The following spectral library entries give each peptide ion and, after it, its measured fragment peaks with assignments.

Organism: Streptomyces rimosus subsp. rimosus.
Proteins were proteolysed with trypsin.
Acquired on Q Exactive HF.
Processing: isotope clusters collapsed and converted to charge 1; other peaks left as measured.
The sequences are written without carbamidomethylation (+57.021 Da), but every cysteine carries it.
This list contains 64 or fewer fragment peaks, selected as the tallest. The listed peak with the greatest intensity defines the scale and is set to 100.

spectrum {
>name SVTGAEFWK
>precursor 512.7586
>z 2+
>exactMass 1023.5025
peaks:
72.082 ... 53 <V immonium>
74.061 ... 14 <T immonium>
84.045 ... 20 <E-H2O immonium>
84.082 ... 17 <K-NH3 immonium>
86.097 ... 98
87.056 ... 6
101.072 ... 7
102.056 ... 36 <E immonium>
110.072 ... 29
112.088 ... 5
114.092 ... 5
115.087 ... 5
120.081 ... 18 <F immonium>
129.066 ... 9
129.103 ... 15 <y1-H2O>
130.087 ... 9 <y1-NH3>
136.076 ... 11
141.066 ... 7
143.082 ... 7
147.113 ... 18 <y1>
155.082 ... 8
157.134 ... 5
159.077 ... 8
159.092 ... 6 <W immonium>
159.113 ... 100 <a2>
169.134 ... 7
175.119 ... 39
183.149 ... 4
185.129 ... 6
187.108 ... 24 <b2>
197.129 ... 43
199.072 ... 5
201.087 ... 10
201.124 ... 9
213.087 ... 4
215.139 ... 22
225.124 ... 11
226.122 ... 5
227.067 ... 5
229.118 ... 5
233.129 ... 7
240.135 ... 6 <int(VTG-H2O)>
243.133 ... 5
245.077 ... 5
258.145 ... 12 <int(VTG)>
261.123 ... 8
276.156 ... 12
312.156 ... 5
333.193 ... 13 <y2>
354.214 ... 32
359.156 ... 5 <int(TGAE)>
371.241 ... 6
390.166 ... 10
439.218 ... 11
480.263 ... 9 <y3>
496.292 ... 5
536.273 ... 18
537.275 ... 27
609.308 ... 5 <y4>
652.302 ... 5
690.355 ... 6
737.361 ... 12 <y6>
781.344 ... 5
838.411 ... 22 <y7>
}
Conf.: high, 99%